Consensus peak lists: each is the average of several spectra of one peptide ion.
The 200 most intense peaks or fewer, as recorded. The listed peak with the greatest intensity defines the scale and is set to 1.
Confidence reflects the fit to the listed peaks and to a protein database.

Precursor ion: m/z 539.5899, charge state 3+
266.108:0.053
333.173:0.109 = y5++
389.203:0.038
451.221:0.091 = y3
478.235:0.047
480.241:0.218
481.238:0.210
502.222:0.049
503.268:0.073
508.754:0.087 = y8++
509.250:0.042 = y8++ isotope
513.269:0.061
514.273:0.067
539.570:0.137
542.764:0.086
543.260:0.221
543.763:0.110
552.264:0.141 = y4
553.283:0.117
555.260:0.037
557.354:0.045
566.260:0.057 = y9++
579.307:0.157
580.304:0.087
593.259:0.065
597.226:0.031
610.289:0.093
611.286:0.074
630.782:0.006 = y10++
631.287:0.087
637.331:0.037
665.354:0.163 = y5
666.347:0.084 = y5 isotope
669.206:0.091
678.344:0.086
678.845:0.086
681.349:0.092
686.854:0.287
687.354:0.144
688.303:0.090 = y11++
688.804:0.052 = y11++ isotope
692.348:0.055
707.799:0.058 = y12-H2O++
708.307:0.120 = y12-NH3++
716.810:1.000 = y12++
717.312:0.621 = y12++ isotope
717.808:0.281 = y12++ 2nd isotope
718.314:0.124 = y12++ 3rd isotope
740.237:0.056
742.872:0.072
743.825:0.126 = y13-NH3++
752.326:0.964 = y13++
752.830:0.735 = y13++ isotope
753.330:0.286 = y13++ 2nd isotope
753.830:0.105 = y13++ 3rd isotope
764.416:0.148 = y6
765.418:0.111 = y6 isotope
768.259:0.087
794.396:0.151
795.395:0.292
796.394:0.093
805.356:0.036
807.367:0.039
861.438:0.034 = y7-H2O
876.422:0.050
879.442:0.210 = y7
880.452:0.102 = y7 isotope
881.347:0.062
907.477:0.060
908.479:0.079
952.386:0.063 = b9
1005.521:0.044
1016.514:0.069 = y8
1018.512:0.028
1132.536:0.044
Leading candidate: LAGDEDHDVLTFER, confident, 99%
Mods: none | Monoisotopic mass: 1615.7478 Da | Matched intensity: 59% | Residues whose order the peaks leave open: F12-R14

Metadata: Organism: Zea mays. Fragmentation | CID.